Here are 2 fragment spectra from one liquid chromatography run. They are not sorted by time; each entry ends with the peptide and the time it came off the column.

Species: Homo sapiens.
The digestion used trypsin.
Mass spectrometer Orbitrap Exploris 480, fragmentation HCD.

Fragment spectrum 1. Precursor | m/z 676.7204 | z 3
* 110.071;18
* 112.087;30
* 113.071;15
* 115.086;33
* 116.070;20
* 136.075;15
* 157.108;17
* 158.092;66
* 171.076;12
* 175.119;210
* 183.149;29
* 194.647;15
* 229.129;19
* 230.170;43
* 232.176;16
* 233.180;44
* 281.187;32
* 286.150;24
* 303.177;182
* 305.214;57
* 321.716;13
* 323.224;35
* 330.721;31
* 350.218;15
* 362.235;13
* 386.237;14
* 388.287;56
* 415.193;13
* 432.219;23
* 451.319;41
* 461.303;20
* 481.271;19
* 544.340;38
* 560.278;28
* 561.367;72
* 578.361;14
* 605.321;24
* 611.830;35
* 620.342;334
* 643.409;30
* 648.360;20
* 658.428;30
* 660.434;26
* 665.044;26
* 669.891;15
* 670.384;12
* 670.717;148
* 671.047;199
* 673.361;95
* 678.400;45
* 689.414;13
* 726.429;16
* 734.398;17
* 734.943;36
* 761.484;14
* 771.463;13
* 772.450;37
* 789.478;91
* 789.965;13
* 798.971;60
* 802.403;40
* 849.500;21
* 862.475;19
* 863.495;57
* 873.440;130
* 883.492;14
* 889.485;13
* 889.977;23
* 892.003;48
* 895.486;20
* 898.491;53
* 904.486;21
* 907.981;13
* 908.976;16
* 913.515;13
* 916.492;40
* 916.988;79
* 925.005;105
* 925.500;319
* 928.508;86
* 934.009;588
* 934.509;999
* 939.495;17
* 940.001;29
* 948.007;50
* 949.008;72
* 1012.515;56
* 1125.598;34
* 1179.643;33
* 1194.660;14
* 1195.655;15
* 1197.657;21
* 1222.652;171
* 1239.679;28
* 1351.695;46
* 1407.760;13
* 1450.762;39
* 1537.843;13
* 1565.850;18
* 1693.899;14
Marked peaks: 112.087 Imm-R-NH3; 157.108 y1-H2O; 158.092 y1-NH3; 175.119 y1; 229.129 y2-NH3; 281.187 b2^2; 286.150 y3-NH3; 303.177 y3; 305.214 intact tag; 321.716 b3-H2O^2; 330.721 b3^2; 386.237 b4-H2O^2; 415.193 y4-NH3; 432.219 y4; 544.340 b2-NH3; 560.278 y5; 561.367 b2; 578.361 b7^2; 611.830 y11-NH3^2; 620.342 y11^2; 643.409 b3-NH3; 660.434 b3; 669.891 b9-NH3^2; 670.717 precursor-H2O^3; 671.047 precursor-NH3^3; 673.361 y6; 678.400 b9^2; 726.429 b10-NH3^2; 734.398 y13^2; 734.943 b10^2; 761.484 a4; 771.463 b4-H2O; 772.450 b4-NH3; 789.478 b4; 789.965 b11-H2O^2; 798.971 b11^2; 802.403 y7; 863.495 b12^2; 873.440 y8; 883.492 b13-NH3^2; 892.003 b13^2; 1012.515 y9-NH3; 1125.598 y10-NH3; 1222.652 y11-NH3; 1239.679 y11; 1351.695 y12-NH3; 1450.762 y13-NH3
Best hit: QK(tmtpro)VEPLRAELQEGAR
Match probability: 99%
Runners-up: none close
RT: 44.2 min

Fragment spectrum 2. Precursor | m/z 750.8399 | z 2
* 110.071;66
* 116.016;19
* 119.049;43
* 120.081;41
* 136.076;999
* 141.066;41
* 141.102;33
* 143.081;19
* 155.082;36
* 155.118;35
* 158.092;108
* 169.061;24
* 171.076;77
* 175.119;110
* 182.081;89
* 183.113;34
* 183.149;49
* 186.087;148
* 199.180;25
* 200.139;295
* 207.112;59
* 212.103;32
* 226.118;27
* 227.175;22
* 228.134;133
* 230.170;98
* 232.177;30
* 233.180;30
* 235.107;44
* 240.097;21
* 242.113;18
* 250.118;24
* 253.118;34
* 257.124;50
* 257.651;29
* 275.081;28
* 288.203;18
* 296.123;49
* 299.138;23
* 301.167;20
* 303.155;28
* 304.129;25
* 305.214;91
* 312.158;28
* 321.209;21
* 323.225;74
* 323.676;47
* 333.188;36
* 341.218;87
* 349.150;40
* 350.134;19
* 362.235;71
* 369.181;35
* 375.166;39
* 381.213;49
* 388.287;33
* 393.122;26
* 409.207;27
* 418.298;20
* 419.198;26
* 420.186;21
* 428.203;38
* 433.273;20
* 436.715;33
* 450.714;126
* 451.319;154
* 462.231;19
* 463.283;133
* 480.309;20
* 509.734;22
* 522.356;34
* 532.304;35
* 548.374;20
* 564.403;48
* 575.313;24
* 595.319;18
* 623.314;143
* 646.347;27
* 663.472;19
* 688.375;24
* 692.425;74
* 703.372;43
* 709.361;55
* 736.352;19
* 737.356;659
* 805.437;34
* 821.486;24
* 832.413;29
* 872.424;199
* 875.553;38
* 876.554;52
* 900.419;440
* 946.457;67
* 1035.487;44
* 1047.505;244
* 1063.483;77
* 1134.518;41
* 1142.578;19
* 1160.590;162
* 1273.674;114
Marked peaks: 136.076 Imm-Y; 182.081 y1; 235.107 y2-H2O; 253.118 y2; 257.124 int(ANA); 305.214 intact tag; 349.150 y3-H2O; 350.134 y3-NH3; 362.235 b1; 420.186 y4-H2O; 463.283 b2; 595.319 a3; 623.314 b3; 709.361 a4; 737.356 b4; 872.424 a5; 900.419 b5; 1035.487 a6; 1063.483 b6; 1134.518 b7
Best hit: (tmtpro)-GTC(cam)NYYANAY
Match probability: 99%
Runners-up: none close
RT: 63.6 min